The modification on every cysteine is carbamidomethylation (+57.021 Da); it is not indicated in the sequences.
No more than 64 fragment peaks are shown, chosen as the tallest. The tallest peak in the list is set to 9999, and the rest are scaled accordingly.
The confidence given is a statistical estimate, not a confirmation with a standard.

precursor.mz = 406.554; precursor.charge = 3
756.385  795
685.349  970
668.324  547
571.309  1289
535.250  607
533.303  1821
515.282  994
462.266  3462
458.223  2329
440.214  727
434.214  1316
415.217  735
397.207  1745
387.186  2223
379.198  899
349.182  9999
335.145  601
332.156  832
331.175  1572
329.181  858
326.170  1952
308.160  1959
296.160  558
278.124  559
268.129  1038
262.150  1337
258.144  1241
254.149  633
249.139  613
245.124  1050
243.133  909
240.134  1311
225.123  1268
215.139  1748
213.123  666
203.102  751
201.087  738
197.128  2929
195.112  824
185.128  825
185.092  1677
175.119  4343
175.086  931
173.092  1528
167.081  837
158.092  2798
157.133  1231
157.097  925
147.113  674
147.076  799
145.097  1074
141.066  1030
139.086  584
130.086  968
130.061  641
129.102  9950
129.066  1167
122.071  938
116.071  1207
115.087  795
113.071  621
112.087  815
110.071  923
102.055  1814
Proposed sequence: KEAELNALSSR
Confidence in the match: very high, 99%
Modifications: none; Matched intensity: 42%; Bonds covered: 9 of 10; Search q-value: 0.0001; Measured neutral mass: 1216.640 Da; Order not fixed by the main ion series: K1-E2
Fragment matches: 102.06: imm. E, 112.09: imm. R-NH3, 158.09: y1-NH3, 175.12: y1, 240.13: b2-H2O, 245.12: y2-NH3, 258.14: b2, 262.15: y2, 329.18: b3, 331.18: y3-H2O, 332.16: y3-NH3, 349.18: y3, 440.21: b4-H2O, 458.22: b4, 462.27: y4, 533.30: y5, 571.31: b5, 668.32: b6-NH3, 685.35: b6, 756.39: b7

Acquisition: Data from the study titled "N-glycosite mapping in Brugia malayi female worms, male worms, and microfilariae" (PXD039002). The specimen is from Brugia malayi. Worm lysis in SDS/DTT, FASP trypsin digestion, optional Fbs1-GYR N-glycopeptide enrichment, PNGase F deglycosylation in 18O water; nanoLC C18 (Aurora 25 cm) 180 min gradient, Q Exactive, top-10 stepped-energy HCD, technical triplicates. Recorded for this sample: material: whole worms; time: adult male; treatment: PNGase F deglycosylation in 18O water; extract: total tryptic peptides (no enrichment). Proteolysis: trypsin. Acquisition was done on Q Exactive.